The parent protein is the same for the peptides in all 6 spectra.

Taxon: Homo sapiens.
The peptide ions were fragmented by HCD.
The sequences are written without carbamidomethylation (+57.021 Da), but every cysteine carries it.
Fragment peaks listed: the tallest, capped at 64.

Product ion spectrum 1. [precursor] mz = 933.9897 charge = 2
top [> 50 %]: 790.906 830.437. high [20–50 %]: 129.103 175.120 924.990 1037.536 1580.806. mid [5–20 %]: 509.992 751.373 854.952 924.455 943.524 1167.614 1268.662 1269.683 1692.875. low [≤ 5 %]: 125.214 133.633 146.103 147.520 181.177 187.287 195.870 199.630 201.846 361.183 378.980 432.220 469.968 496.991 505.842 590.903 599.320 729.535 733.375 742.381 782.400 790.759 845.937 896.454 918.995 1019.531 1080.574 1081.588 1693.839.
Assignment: SAKPSQTSHLPTSLAADR
Certainty: firm
Matched peaks: 175.12: y1, 361.18: y3, 432.22: y4, 599.32: b6, 742.38: y14^2+, 782.40: y15-17^2+, 790.91: y15^2+, 830.44: y8, 854.95: y16^2+, 896.45: a9, 924.46: b9, 924.99: precursor-18^2+, 943.52: y9, 1019.53: b10-18, 1037.54: b10, 1080.57: y10, 1167.61: y11, 1268.66: y12, 1580.81: y15, 1692.88: b17

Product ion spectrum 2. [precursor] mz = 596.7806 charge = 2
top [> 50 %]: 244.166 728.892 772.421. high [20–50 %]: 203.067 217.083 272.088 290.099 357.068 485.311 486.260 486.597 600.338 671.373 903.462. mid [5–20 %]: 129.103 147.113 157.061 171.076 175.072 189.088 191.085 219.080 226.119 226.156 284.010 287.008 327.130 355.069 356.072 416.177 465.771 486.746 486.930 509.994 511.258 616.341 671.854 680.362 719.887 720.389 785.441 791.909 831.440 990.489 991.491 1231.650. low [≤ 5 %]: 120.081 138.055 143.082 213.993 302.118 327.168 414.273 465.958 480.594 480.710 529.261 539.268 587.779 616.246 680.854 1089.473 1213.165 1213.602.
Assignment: SDSMTADAGLPK
Certainty: firm
Matched peaks: 129.10: y1-18, 147.11: y1, 175.07: a2, 191.09: internal-SM-28, 203.07: b2, 219.08: internal-SM, 226.16: y2-18, 244.17: y2, 272.09: b3-18, 290.10: b3, 414.27: y4, 485.31: y5, 486.75: y10-18^2+, 587.78: precursor-18^2+, 600.34: y6, 671.37: y7, 772.42: y8, 903.46: y9, 990.49: y10, 991.49: y10 13C

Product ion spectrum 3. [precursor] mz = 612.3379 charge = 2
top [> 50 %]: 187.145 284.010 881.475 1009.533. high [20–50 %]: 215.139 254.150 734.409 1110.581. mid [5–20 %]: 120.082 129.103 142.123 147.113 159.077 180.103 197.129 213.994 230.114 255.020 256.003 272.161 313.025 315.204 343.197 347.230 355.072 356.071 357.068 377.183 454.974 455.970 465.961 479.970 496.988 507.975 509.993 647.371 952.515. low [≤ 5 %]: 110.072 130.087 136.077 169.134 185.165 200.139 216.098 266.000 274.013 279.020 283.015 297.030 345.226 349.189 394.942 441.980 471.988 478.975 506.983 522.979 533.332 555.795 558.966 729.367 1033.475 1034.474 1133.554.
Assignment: ITGAFSNSVSLK
Certainty: firm
Matched peaks: 120.08: immonium F, 129.10: y1-18, 130.09: y1-17, 147.11: y1, 159.08: internal-TG, 187.15: a2, 197.13: b2-18, 215.14: b2, 230.11: internal-TGA, 254.15: b3-18, 272.16: b3, 315.20: a4, 343.20: b4, 347.23: y3, 377.18: internal-TGAF, 533.33: y5, 555.80: y11^2+, 647.37: y6, 734.41: y7, 881.48: y8, 952.52: y9, 1009.53: y10, 1110.58: y11

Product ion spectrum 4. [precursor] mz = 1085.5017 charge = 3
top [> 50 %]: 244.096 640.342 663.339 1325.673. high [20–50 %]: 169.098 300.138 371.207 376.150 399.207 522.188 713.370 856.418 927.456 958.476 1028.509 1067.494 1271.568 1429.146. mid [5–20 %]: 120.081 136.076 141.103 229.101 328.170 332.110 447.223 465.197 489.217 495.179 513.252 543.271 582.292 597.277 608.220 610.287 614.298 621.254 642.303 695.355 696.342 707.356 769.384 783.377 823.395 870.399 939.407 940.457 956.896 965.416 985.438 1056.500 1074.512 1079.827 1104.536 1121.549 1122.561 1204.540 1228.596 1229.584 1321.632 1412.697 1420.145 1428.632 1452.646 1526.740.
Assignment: APMVNTVSSAYSEDFENSPSLTASEPTAHSK
Certainty: firm
Matched peaks: 120.08: immonium F, 136.08: immonium Y, 141.10: a2, 169.10: b2, 229.10: internal-PM, 300.14: b3, 328.17: internal-PMV, 332.11: internal-SED, 371.21: y3, 399.21: b4, 513.25: b5, 597.28: b6-17, 614.30: b6, 640.34: y6, 663.34: y13^2+, 695.36: b7-18, 696.34: b7-17, 713.37: b7, 769.38: y7, 783.38: b8-17, 856.42: y8, 870.40: b9-17, 927.46: y9, 940.46: b10-18, 958.48: b10, 1028.51: y10, 1067.49: y20^2+, 1079.83: precursor-17^3+, 1121.55: b11, 1122.56: b11 13C, 1228.60: y12, 1271.57: y24^2+, 1325.67: y13, 1412.70: y14, 1420.15: y27-17^2+, 1428.63: y27^2+, 1452.65: b14, 1526.74: y15

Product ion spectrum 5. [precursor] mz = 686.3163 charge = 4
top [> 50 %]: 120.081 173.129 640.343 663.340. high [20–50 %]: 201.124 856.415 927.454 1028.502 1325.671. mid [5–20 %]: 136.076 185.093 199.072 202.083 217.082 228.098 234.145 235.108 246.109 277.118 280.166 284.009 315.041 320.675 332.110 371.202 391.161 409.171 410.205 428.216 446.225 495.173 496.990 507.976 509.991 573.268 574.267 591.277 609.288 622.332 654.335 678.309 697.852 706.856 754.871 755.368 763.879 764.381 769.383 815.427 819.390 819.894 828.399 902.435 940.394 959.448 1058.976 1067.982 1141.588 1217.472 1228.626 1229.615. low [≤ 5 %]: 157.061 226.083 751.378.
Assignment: TVSSAYSEDFENSPSLTASEPTAHSK
Certainty: firm
Matched peaks: 120.08: immonium F, 136.08: immonium Y, 173.13: a2, 185.09: internal-SP, 199.07: internal-SE-18, 201.12: b2, 202.08: internal-NS, 217.08: internal-SE, 228.10: internal-SSA-18, 234.15: y2, 235.11: internal-AY, 246.11: internal-SSA, 277.12: internal-FE, 320.68: y6^2+, 332.11: internal-SED, 371.20: y3, 391.16: internal-FEN, 409.17: internal-SSAY, 428.22: b5-18, 446.23: b5, 495.17: internal-YSED, 591.28: b6-18, 609.29: b6, 622.33: y6-18, 640.34: y6, 654.34: y13-18^2+, 663.34: y13^2+, 678.31: b7-18, 697.85: y14-18^2+, 706.86: y14^2+, 751.38: y7-18, 754.87: y15-18^2+, 755.37: y15-17^2+, 763.88: y15^2+, 764.38: y15^2+ 13C, 769.38: y7, 819.39: y16-18^2+, 819.89: y16-17^2+, 828.40: y16^2+, 856.42: y8, 927.45: y9, 940.39: b9, 959.45: y18^2+, 1028.50: y10, 1058.98: y20-17^2+, 1141.59: y11, 1228.63: y12, 1325.67: y13

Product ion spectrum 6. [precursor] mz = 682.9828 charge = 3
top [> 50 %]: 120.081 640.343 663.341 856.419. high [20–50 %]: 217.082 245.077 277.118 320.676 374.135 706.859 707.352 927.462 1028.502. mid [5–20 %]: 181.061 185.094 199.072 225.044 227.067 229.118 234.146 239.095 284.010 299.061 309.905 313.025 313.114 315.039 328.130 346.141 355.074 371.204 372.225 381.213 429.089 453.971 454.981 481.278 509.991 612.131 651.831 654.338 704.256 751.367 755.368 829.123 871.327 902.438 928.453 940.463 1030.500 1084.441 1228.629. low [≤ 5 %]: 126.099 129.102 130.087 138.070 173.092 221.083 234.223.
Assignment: EDFENSPSLTASEPTAHSK
Certainty: firm
Matched peaks: 120.08: immonium F, 129.10: y1-18, 130.09: y1-17, 173.09: internal-TA, 185.09: internal-SP, 217.08: a2, 227.07: b2-18, 234.15: y2, 245.08: b2, 277.12: internal-FE, 320.68: y6^2+, 371.20: y3, 374.14: b3-18, 640.34: y6, 654.34: y13-18^2+, 663.34: y13^2+, 704.26: b6-18, 706.86: y14^2+, 751.37: y7-18, 755.37: y15-17^2+, 856.42: y8, 927.46: y9, 1028.50: y10, 1228.63: y12

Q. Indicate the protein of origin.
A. Uncharacterized protein C19orf44 (C19orf44, Q9H6X5).

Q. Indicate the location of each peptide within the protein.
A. SDSMTADAGLPK (118-129), SAKPSQTSHLPTSLAADR (270-287), ITGAFSNSVSLK (316-327), APMVNTVSSAYSEDFENSPSLTASEPTAHSK (458-488), TVSSAYSEDFENSPSLTASEPTAHSK (463-488), EDFENSPSLTASEPTAHSK (470-488).

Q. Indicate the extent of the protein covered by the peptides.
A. Of 657 residues, they cover 73 (11%).